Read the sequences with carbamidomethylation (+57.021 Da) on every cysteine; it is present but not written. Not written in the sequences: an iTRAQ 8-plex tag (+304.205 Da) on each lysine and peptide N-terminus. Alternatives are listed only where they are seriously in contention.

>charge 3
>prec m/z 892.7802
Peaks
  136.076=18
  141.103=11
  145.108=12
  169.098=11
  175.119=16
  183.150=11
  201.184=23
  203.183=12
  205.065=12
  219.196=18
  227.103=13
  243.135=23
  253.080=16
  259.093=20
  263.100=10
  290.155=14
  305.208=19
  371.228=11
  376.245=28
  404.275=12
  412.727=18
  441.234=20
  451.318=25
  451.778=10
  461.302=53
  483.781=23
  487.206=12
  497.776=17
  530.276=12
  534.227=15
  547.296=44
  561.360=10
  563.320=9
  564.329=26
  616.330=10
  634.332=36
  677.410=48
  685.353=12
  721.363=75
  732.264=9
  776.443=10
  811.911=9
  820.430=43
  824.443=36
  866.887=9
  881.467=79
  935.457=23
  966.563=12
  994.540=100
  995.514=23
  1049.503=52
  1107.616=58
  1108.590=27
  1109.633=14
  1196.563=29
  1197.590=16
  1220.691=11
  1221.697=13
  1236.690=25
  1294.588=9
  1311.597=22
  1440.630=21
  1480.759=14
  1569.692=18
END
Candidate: ASTIM(ox)GILEEDFNDVSSPQFR (confidence 99%)
Elemental formula: C109[13C]7H182N29[15N]O40S
Precursor error: +4.9 ppm
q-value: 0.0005
Protein: Uncharacterized protein (PHATRDRAFT_49571, B7GB28)
Residues: 736-756
Species: Phaeodactylum tricornutum
Order taken from the database: S2-T3, P18-F20
Fragment matches:
  175.12 y(1)
  547.30 y(4)
  634.33 y(5)
  721.36 y(6)
  820.43 y(7)
  935.46 y(8)
  1049.50 y(9)
  1196.56 y(10)
  1311.60 y(11)
  1440.63 y(12)
  1569.69 y(13)
  376.25 b(1)
  564.33 b(3)
  677.41 b(4)
  824.44 b(5)
  881.47 b(6)
  994.54 b(7)
  1236.69 b(9)
  1480.76 b(11)
  530.28 y(4)-NH3
  616.33 y(5)-H2O
  1294.59 y(11)-NH3
  966.56 a(7)
  205.07 M(ox)G internal
  243.14 LE internal
  259.09 EE internal
  263.10 DF internal
  487.21 LEED internal

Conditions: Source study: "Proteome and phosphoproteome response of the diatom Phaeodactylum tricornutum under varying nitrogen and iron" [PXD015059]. Source organism: Phaeodactylum tricornutum. Peptides were generated by digestion with trypsin. Spectra were acquired on LTQ Orbitrap Velos.